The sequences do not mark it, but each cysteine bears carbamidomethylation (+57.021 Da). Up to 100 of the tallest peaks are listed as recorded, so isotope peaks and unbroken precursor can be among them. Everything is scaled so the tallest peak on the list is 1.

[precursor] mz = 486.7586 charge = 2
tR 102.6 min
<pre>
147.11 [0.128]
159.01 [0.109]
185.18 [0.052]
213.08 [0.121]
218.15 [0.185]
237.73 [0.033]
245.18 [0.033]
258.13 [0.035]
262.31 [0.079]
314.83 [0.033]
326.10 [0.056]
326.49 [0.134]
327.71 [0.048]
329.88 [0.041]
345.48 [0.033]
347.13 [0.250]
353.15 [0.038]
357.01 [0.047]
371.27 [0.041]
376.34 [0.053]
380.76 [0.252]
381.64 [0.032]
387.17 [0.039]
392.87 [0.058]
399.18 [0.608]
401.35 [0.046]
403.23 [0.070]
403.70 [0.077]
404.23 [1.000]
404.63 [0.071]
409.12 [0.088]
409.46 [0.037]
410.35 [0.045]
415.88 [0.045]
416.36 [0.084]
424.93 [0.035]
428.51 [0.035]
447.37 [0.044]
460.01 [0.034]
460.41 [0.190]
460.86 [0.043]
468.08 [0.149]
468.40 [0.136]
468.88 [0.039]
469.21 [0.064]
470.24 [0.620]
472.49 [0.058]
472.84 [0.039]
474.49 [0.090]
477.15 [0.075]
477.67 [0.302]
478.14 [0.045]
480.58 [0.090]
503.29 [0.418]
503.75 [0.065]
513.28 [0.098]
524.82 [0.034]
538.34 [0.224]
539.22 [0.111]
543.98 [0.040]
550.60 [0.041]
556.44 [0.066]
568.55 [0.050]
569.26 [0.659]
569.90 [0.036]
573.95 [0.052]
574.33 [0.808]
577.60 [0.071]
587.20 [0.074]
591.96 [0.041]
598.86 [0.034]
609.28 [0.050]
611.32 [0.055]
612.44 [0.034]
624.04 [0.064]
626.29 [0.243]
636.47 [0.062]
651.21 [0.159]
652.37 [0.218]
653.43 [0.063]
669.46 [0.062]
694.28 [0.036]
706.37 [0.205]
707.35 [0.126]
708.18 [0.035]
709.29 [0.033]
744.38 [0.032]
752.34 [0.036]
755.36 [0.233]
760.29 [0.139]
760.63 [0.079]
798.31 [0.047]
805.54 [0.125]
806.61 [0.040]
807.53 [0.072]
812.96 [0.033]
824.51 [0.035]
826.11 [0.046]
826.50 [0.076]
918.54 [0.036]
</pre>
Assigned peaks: 147.11 y1 +K, 218.15 y2 +A, 347.13 y3 +E, 404.23 y4 +G, 503.29 y5 +V, 574.33 y6 +A, 760.29 y7 +W, 380.76 y7++, 416.36 y8++ +A, 213.08 b2 +(+27.99)-LA, 399.18 b3 +W, 470.24 b4 +A, 569.26 b5 +V, 626.29 b6 +G, 755.36 b7 +E, 387.17 y4-NH3, 185.18 a2, 371.27 a3, 477.67 precursor-H2O++, 159.01 Imm-W
Matches:
1. (+27.99)-LAWAVGEAK (prob. 90%)
Mods: formylation on the N-terminus; Share of listed intensity explained: 54%; Bonds covered: 8 of 8; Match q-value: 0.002; Precursor neutral mass: 971.503 Da

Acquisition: In terms of species, the sample is from Prymnesium parvum. Cleaved with trypsin. Instrument: Orbitrap Fusion; fragmentation: CID. Fragments were measured at unit resolution, so match them within 0.5 m/z.